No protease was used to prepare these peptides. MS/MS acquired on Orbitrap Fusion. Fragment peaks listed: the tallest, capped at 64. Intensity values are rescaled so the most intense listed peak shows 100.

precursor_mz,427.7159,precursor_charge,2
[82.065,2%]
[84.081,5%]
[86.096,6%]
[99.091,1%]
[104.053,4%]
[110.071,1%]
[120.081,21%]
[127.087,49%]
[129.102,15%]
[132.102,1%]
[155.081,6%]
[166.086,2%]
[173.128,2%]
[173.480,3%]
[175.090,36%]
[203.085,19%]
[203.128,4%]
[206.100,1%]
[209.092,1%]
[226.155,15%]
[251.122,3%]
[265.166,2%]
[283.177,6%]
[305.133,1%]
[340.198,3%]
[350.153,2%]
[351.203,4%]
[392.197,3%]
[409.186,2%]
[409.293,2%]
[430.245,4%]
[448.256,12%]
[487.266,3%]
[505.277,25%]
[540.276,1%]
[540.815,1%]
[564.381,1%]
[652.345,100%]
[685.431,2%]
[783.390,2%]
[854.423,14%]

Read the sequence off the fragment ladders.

The precursor at m/z 427.7159 with charge 2+ has a neutral mass of 853.417 Da.

y ladder, starting at 19.018 for water plus a proton, read from the C-terminus:
y1 166.086: +147.068 = F
y3 351.203: +185.117 = a gap, perhaps G + K
y4 448.256: +97.053 = P
y5 505.277: +57.021 = G
y6 652.345: +147.068 = F
y7 783.390: +131.045 = M
Between the last y ion and the whole peptide (MH+): 71.03 = A

b series, reading in from the N-terminus, initial value a proton (1.007):
b2 203.085: +202.078 = a gap, perhaps A + M, or C + V, or D + S, or T + T
b3 350.153: +147.068 = F

Together the steps give AMFGP[185.117 Da]F, with each open stretch written as its mass.

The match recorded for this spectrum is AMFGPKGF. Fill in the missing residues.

Gap 185.117 -> KG (185.116)
The whole peptide comes to 853.416 Da, against 853.417 measured.

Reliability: high, 99%
Matched peaks: Imm-K-NH3 = 84.081; Imm-M = 104.053; Imm-F = 120.081; int. GP-CO = 127.087; int. GP = 155.081; y1 = 166.086; a2 = 175.090; b2 = 203.085; int. PK = 226.155; int. GPK = 283.177; int. GPKG = 340.198; b3 = 350.153; y3 = 351.203; y7 2+ = 392.197; y4-H2O = 430.245; y4 = 448.256; y5 = 505.277; y6 = 652.345; y7 = 783.390; prec = 854.423